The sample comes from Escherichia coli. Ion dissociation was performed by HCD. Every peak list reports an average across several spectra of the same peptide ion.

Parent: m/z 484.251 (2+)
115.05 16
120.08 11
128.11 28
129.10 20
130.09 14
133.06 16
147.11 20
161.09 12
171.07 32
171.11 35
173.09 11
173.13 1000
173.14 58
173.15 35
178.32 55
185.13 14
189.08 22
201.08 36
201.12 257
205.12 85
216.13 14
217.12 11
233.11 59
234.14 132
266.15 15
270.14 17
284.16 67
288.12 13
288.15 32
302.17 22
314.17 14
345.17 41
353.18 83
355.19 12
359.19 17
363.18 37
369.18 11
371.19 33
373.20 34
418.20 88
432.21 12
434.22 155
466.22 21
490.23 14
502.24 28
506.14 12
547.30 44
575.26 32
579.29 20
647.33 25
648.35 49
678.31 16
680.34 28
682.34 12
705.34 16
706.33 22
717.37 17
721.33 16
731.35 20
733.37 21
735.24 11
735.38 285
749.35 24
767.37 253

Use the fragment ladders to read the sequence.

The precursor is at m/z 484.251, its charge is 2+, and its neutral mass is 966.487 Da.

Stepping through the y ions from the C-terminus, beginning from water plus a proton (19.018):
y1 147.11: +128.09 = K
y2 234.14: +87.03 = S
y3 363.18: +129.04 = E
y4 434.22: +71.04 = A
y5 579.29: +145.07 = L/I(+31.99)
y6 680.34: +101.05 = T
y7 767.37: +87.03 = S
The gap from the last y ion to the whole peptide (MH+) is 200.12, which corresponds to a gap that could be L/I + S, or T + V

b-ion series, N-terminus onward, starting at 1.007 (a proton):
b2 201.12: +200.11 = a gap that could be L/I + S, or T + V
b3 288.15: +87.03 = S

Partial sequence: [200.11 Da]STL(diox)AESK. L = Leu or Ile.

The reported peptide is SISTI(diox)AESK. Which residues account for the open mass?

Gap 200.11 -> SI (200.116)
The peptide's calculated mass is 966.487 Da.

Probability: 0.99
Interpreted peaks: a2 173.13, b2 201.12, y7 767.37, y4 434.22, y2 234.14, int IST-H2O 284.16, y3-H2O 345.17, y3 363.18, int AE 201.08, b4-H2O 371.19, b3 288.15, int ST-H2O 171.07, y6 680.34, y7-H2O 749.35, int ST 189.08, int IST 302.17, y1-H2O 129.10, y1 147.11, y5 579.29, b3-H2O 270.14, y1-NH3 130.09, y2-H2O 216.13, int AES 288.12, int ST-CO 161.09, y2-NH3 217.12, int AE-CO 173.09